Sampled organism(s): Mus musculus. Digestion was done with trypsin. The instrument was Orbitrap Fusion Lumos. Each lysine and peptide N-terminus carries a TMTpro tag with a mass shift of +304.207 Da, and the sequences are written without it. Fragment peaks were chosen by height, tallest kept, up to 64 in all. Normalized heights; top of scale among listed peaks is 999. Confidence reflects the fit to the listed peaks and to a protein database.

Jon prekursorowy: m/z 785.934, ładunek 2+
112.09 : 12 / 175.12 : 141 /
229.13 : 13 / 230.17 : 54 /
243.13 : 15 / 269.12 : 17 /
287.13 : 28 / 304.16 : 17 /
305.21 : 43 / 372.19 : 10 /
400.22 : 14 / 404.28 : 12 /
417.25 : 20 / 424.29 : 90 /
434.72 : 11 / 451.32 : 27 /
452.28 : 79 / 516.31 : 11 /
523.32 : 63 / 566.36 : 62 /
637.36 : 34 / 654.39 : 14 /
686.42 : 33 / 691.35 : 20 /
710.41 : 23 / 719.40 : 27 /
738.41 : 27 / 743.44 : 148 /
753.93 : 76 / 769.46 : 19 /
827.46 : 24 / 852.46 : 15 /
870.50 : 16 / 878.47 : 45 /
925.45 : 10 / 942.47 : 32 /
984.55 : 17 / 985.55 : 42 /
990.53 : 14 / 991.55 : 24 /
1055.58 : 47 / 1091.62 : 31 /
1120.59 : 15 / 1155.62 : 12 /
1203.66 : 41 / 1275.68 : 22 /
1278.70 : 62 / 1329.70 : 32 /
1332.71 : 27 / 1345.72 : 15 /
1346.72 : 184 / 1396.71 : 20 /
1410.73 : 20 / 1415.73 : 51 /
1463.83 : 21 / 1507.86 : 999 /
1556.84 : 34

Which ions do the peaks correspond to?
* 175.12 = y1
* 304.16 = y2
* 417.25 = y3
* 516.31 = y4
* 686.42 = y6
* 452.28 = b1
* 523.32 = b2
* 637.36 = b3
* 738.41 = b4
* 942.47 = b6
* 287.13 = y2-NH3
* 400.22 = y3-NH3
* 769.46 = y7-CH4SO
* 870.50 = y8-CH4SO
* 984.55 = y9-CH4SO
* 1055.58 = y10-CH4SO
* 878.47 = b6-CH4SO
* 991.55 = b7-CH4SO
* 424.29 = a1
* 710.41 = a4
* 753.93 = precursor-CH4SO²⁺
* 112.09 = R-NH3 immonium
* 305.21 = cleaved tag

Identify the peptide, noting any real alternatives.
- FANTM[+15.9949]GLVIER [99%]

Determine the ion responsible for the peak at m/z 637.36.
The annotation at m/z 637.36 is b3, which stands for the first 3 residues (FAN), charge 1+.

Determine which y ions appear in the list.
y1, y2, y3, y4 and y6.

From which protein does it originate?
3-hydroxyanthranilate 3,4-dioxygenase (Haao, Q78JT3), residues 96 to 106.